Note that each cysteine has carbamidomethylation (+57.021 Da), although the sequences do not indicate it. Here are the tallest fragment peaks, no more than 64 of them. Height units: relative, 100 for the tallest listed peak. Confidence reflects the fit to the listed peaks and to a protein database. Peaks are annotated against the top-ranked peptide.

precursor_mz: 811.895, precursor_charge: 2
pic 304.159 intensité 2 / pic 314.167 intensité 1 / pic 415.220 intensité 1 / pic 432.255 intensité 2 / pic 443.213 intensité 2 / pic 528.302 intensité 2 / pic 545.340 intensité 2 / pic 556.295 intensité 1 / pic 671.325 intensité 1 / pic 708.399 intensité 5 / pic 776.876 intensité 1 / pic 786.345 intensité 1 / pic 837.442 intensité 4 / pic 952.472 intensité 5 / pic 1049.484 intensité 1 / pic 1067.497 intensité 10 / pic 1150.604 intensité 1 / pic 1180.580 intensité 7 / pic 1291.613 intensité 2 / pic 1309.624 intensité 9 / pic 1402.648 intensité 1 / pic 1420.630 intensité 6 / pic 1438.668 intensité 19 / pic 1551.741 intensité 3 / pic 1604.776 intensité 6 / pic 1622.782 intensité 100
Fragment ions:
m/z 304.16: y2+ +ER
m/z 432.26: y3+ +K
m/z 545.34: y4+ +L
m/z 708.40: y5+ +Y
m/z 837.44: y6+ +E
m/z 952.47: y7+ +D
m/z 1067.50: y8+ +D
m/z 1180.58: y9+ +L
m/z 1309.62: y10+ +E
m/z 1438.67: y11+ +E
m/z 1551.74: y12+ +L
m/z 314.17: b3+ +ALE
m/z 443.21: b4+ +E
m/z 556.30: b5+ +L
m/z 671.33: b6+ +D
m/z 786.35: b7+ +D
m/z 1049.48: y8-H2O+
m/z 1291.61: y10-H2O+
m/z 415.22: a4+
m/z 528.30: a5+
m/z 1622.78: parent+
Sequence: ALEELDDEYLKER, 0.99
Intensity explained: 92%
Precursor neutral mass: 1621.775 Da
Cleavage: one end was not made by the enzyme
Order taken from the database: E12-R13

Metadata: Protein cleavage by trypsin. Measurements were performed with timsTOF Pro as the instrument.